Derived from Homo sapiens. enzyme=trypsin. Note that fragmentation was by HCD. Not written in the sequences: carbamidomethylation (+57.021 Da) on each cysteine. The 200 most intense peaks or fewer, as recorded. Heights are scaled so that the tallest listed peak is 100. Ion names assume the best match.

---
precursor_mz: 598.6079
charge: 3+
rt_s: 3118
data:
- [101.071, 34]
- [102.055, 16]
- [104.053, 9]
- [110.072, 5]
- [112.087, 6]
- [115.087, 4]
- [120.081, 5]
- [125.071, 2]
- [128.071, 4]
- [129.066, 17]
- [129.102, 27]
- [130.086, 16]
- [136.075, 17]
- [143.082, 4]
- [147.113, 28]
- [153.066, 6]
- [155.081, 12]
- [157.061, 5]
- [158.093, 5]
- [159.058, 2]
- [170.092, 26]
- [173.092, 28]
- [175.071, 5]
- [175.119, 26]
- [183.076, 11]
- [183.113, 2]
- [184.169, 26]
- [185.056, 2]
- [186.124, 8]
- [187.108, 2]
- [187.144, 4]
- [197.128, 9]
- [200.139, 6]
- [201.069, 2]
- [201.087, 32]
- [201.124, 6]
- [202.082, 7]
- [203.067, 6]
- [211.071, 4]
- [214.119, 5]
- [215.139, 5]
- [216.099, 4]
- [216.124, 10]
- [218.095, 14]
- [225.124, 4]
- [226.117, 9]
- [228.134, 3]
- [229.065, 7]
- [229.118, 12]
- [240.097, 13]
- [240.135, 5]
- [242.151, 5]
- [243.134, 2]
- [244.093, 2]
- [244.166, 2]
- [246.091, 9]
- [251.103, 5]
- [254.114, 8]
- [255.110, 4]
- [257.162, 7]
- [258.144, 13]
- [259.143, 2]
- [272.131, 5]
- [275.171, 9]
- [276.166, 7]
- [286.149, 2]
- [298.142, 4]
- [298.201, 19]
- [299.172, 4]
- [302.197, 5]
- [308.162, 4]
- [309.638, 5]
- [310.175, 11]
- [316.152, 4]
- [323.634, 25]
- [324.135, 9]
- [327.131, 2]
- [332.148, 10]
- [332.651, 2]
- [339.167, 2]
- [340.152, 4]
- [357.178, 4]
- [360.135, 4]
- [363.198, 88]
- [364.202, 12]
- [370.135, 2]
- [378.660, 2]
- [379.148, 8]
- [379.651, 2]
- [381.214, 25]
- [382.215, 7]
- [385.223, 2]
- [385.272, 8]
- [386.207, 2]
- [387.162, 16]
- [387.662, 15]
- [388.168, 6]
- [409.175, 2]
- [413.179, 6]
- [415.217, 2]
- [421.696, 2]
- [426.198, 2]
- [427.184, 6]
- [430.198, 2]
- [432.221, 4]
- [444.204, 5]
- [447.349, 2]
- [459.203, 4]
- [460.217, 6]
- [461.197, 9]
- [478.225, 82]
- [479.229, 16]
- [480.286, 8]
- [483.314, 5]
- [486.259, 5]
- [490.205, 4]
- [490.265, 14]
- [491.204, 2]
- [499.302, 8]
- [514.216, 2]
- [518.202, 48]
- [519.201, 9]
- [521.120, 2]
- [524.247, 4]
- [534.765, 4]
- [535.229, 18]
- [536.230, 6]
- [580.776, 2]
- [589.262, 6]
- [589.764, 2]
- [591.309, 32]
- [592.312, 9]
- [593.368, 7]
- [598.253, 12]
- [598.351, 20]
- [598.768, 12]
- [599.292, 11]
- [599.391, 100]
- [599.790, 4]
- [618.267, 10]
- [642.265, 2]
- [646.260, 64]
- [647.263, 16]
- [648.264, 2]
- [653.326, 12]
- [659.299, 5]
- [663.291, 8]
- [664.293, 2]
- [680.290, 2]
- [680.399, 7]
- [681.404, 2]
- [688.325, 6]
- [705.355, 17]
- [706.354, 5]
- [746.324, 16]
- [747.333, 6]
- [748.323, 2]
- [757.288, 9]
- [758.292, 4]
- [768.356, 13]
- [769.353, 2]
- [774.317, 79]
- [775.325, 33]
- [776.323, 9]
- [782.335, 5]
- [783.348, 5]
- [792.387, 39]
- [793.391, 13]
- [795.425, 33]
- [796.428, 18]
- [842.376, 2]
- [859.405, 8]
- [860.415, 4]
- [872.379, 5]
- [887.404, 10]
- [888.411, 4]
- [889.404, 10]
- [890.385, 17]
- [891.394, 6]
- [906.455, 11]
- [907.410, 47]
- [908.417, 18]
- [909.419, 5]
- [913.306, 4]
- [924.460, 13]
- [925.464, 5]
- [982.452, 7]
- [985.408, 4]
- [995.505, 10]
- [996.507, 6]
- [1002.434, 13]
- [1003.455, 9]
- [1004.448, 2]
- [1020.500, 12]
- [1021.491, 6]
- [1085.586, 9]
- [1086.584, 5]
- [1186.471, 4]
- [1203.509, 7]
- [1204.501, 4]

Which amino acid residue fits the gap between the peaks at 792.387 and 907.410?
Gap: 115.023 | Match: aspartate (D) | Residue mass: 115.027

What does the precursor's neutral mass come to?
1792.802 Da, the result of (m/z minus 1.00728) times 3.

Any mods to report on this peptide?
Yes, namely deamidation on N12.

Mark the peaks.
[(175.119, "y1"), (276.166, "y2"), (363.198, "y3"), (478.225, "y4"), (591.309, "y5"), (705.355, "y6"), (792.387, "y7"), (907.410, "y8"), (1020.500, "y9"), (387.162, "b3"), (518.202, "b4"), (646.260, "b5"), (323.634, "b5++"), (774.317, "b6"), (887.404, "b7"), (444.204, "b7++"), (1002.434, "b8"), (1203.509, "b10"), (158.093, "y1-NH3"), (259.143, "y2-NH3"), (460.217, "y4-H2O"), (461.197, "y4-NH3"), (688.325, "y6-NH3"), (889.404, "y8-H2O"), (890.385, "y8-NH3"), (255.110, "b2-NH3"), (370.135, "b3-NH3"), (757.288, "b6-NH3"), (378.660, "b6-H2O++"), (379.148, "b6-NH3++"), (985.408, "b8-NH3"), (1186.471, "b10-NH3"), (490.205, "a4"), (618.267, "a5"), (746.324, "a6"), (859.405, "a7"), (175.071, "int. DS-CO"), (185.056, "int. DS-H2O"), (200.139, "int. NL-CO"), (201.124, "int. LD-CO"), (202.082, "int. SN"), (203.067, "int. DS"), (228.134, "int. NL"), (229.118, "int. LD"), (242.151, "int. QL"), (298.142, "int. LDS-H2O"), (316.152, "int. LDS"), (357.178, "int. QLD"), (388.168, "int. MQQ"), (101.071, "Imm-Q"), (104.053, "Imm-M"), (112.087, "Imm-R-NH3"), (324.135, "b5++ 13C"), (364.202, "y3 13C"), (379.651, "b6-NH3++ 13C"), (479.229, "y4 13C"), (491.204, "a4 13C"), (519.201, "b4 13C"), (592.312, "y5 13C"), (647.263, "b5 13C"), (648.264, "b5 13C2"), (706.354, "y6 13C"), (747.333, "a6 13C"), (758.292, "b6-NH3 13C"), (775.325, "b6 13C"), (776.323, "b6 13C2"), (793.391, "y7 13C"), (860.415, "a7 13C"), (888.411, "b7 13C"), (891.394, "y8-NH3 13C"), (908.417, "y8 13C"), (909.419, "y8 13C2")]

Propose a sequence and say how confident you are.
DRDMQQLDSNLN[Deamidated]STR
Reliability: 99%

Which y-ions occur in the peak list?
y1, y2, y3, y4, y5, y6, y7, y8 and y9.

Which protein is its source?
Mitochondria-eating protein (SPATA18, Q8TC71), residues 118 to 132.